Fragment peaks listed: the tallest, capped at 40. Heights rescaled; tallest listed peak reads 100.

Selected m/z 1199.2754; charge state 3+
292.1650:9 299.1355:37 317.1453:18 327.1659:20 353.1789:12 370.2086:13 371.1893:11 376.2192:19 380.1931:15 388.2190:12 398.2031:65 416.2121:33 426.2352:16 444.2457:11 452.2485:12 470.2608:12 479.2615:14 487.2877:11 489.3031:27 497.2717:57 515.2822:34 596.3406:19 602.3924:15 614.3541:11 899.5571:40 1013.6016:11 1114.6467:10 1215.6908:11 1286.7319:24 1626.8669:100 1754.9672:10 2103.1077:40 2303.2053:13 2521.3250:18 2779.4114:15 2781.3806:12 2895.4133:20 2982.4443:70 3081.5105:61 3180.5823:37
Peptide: ASGTVVVSDSGDFASIGQYKPQDATTNPSLILAASK [99%]
Modifications: none
Formula: C156H251N41O56
Calculated monoisotopic mass: 3594.8053 Da
Bonds covered: 18 of 35
Protein: Transaldolase (BJF96_g5255, A0A444RSW9)
Neutral mass: 3594.804 Da
Order not fixed by the main ion series: A1-T4, D9-D12, F13-A14, S15-I16, G17-Y19, P21-D23, P28-L30, A33-K36
Assigned peaks: 292.1650 internal-YK, 299.1355 b4-H2O, 317.1453 b4, 376.2192 y4, 388.2190 a5, 398.2031 b5-H2O, 416.2121 b5, 487.2877 a6, 489.3031 y5, 497.2717 b6-H2O, 515.2822 b6, 596.3406 b7-H2O, 602.3924 y6, 614.3541 b7, 899.5571 y9, 1013.6016 y10, 1114.6467 y11, 1215.6908 y12, 1286.7319 y13, 1626.8669 y16, 1754.9672 y17, 2103.1077 y20, 2303.2053 y22, 2521.3250 y24, 2895.4133 y28, 2982.4443 y29, 3081.5105 y30, 3180.5823 y31

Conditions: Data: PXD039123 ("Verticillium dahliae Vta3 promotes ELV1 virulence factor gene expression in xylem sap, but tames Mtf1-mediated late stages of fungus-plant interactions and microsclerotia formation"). Source organism: Verticillium dahliae JR2. Sample details: strain: JR2; material: mycelium; medium: potato dextrose medium; time: 5 days growth; extract: GFP-Trap pull-down eluate. Cleavage enzyme: trypsin. These spectra were measured on Q Exactive HF. Fragment m/z values are singly charged equivalents where a charge could be assigned, and as recorded otherwise.